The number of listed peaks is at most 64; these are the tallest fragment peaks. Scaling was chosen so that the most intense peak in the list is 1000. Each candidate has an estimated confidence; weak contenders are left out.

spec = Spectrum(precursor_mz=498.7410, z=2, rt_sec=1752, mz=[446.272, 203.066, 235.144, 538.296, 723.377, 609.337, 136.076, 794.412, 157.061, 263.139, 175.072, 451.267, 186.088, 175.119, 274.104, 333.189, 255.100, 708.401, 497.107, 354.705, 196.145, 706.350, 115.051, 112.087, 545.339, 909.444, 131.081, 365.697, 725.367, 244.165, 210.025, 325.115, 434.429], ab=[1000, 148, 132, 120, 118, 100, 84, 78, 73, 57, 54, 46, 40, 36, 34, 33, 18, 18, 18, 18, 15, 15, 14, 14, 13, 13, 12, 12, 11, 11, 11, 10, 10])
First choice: SDANASYLR
How sure: confident, 99%
PTMs: none
Calculated monoisotopic mass: 995.4672 Da
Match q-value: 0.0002
Observed mass: 995.467 Da
Order taken from the database: Y7-L8
Marked peaks: {"b2": 203.07, "y4": 538.30, "y6": 723.38, "y5": 609.34, "immonium Y": 136.08, "y7": 794.41, "a2": 175.07, "y3": 451.27, "y1": 175.12, "b3": 274.10, "y6-NH3": 706.35, "immonium R-NH3": 112.09, "y8": 909.44}

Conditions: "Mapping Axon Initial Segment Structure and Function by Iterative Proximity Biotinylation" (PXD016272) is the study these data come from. Source species: Rattus norvegicus. Sample details: strain: Sprague-Dawley; material: primary hippocampal neurons; extract: streptavidin pull-down of biotinylated proteins. The proteins had been digested by trypsin. The fragmentation method was HCD.